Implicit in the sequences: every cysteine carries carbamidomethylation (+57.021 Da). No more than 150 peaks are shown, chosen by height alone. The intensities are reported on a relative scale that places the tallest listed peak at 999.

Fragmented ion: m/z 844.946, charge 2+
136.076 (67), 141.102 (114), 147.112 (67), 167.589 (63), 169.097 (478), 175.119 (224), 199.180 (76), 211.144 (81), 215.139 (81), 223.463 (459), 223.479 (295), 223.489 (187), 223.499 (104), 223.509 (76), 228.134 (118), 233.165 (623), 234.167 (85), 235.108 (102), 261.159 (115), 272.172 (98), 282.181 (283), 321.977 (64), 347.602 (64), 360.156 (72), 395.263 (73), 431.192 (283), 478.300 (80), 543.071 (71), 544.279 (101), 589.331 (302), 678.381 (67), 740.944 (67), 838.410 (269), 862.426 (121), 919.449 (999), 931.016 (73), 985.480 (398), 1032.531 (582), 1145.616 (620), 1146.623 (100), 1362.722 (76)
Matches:
1) DFPAILIGSADATLER [firm, 99%]
PTMs: none
Backbone bonds with an ion: 8 of 15
Protein match: AP-1 complex subunit beta-1 (KK1_025384, A0A151SCZ4)
Protein's organism: Cajanus cajan
Precursor neutral mass: 1687.877 Da
Order not fixed by the main ion series: D1-P3, S9-D11, A12-E15
Explained peaks: 175.119: y(1) | 589.331: y(5) | 862.426: y(8) | 919.449: y(9) | 1032.531: y(10) | 1145.616: y(11) | 360.156: b(3) | 431.192: b(4) | 544.279: b(5) | 235.108: a(2) | 141.102: internal-PA-CO | 169.097: internal-PA | 215.139: internal-TL | 282.181: internal-PAI | 395.263: internal-PAIL | 1146.623: y(11)+i

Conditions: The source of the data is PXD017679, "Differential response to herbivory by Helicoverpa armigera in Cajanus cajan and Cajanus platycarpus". Biological source: Cajanus cajan. Conditions of this sample: material: leaf. For digestion, trypsin was used. Spectra were acquired on Q Exactive HF.